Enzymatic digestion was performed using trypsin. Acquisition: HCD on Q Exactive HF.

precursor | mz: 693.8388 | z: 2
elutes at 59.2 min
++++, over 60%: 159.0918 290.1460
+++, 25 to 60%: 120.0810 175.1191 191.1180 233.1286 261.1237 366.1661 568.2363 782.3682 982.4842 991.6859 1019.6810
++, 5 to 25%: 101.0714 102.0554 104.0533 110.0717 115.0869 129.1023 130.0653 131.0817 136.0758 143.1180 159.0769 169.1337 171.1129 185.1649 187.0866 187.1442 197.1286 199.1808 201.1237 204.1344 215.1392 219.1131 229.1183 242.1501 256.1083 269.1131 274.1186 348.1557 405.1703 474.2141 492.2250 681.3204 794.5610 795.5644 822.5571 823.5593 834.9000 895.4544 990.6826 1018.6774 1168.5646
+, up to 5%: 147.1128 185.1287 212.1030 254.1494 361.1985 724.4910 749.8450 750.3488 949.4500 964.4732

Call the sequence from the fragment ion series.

In neutral form, the 2+ precursor at m/z 693.8388 has a mass of 1385.663 Da.

For the y series, read from the C-terminus and start from water plus a proton (19.018):
y1 175.1191: +156.1013 = R
y2 290.1460: +115.0269 = D
y3 405.1703: +115.0243 = maybe D
y4 568.2363: +163.0660 = Y
y5 681.3204: +113.0841 = L/I
y6 782.3682: +101.0478 = T
y7 895.4544: +113.0862 = L/I
y9 1168.5646: +273.1102 = a gap that could be C(+57.02) + L/I, or S + W
Whole peptide (MH+) minus the last y ion: 218.11 = a gap that could be A + F

b series, N-terminal residue first, counted from a proton (1.007):
b2 219.1131: +218.1058 = a gap that could be A + F
b4 492.2250: +273.1119 = a gap that could be C(+57.02) + L/I, or S + W

Sequence with mass gaps: [218.1058 Da][273.1119 Da]LTLY[115.0243 Da]DR. Mass does not tell L from I, so L stands for either.

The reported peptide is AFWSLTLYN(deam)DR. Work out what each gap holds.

AF weighs 218.106, for the gap of 218.1058.
WS weighs 273.111, for the gap of 273.1119.
N(deam) weighs 115.027, for the gap of 115.0243.
Total: 1385.662 Da calculated, 1385.663 Da from the precursor.

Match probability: 99%
Interpreted peaks: 120.0810 (imm(F)); 136.0758 (imm(Y)); 159.0918 (imm(W)); 175.1191 (y1); 187.1442 (int LT-CO); 191.1180 (a2); 197.1286 (int LT-H2O); 201.1237 (int SL); 215.1392 (int LT); 219.1131 (b2); 256.1083 (int WS-H2O); 274.1186 (int WS); 290.1460 (y2); 405.1703 (y3); 474.2141 (b4-H2O); 492.2250 (b4); 568.2363 (y4); 681.3204 (y5); 782.3682 (y6); 895.4544 (y7); 964.4732 (y8-H2O); 1168.5646 (y9)